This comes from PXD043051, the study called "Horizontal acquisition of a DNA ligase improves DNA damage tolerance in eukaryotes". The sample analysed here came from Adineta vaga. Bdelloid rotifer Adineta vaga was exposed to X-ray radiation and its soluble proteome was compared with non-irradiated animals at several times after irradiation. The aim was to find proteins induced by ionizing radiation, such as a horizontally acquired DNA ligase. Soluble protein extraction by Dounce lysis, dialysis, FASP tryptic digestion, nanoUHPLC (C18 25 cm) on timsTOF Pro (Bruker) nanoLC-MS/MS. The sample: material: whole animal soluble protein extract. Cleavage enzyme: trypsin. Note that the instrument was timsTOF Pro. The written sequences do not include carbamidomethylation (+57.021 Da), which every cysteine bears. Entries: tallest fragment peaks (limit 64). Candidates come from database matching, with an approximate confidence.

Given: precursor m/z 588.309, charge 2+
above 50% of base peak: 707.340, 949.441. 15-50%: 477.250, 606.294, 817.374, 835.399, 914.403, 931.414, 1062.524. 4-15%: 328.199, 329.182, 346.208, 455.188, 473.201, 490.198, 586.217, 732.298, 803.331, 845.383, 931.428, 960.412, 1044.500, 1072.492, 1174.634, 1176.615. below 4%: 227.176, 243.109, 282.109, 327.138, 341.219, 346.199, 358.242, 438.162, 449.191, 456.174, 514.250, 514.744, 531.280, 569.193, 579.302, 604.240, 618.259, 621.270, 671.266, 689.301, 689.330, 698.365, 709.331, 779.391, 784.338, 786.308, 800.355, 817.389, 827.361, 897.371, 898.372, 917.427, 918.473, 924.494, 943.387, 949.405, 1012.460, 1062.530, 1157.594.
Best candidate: IINQTEMQAK
Reliability: 0.99
Elemental formula: C49H86N14O17S; Calculated monoisotopic mass: 1174.6016 Da; Bonds covered: 7 of 9; Residues the ladder does not order: Q8-K10
Assignments: 227.176 = b2 | 243.109 = int. NQ | 328.199 = y3-18 | 329.182 = y3-17 | 341.219 = b3 | 346.208 = y3 | 473.201 = int. NQTE | 477.250 = y4 | 490.198 = int. QTEM | 579.302 = precursor-18(2+) | 606.294 = y5 | 689.330 = y6-18 | 707.340 = y6 | 817.389 = y7-18 | 835.399 = y7 | 931.428 = y8-18 | 949.441 = y8 | 1062.524 = y9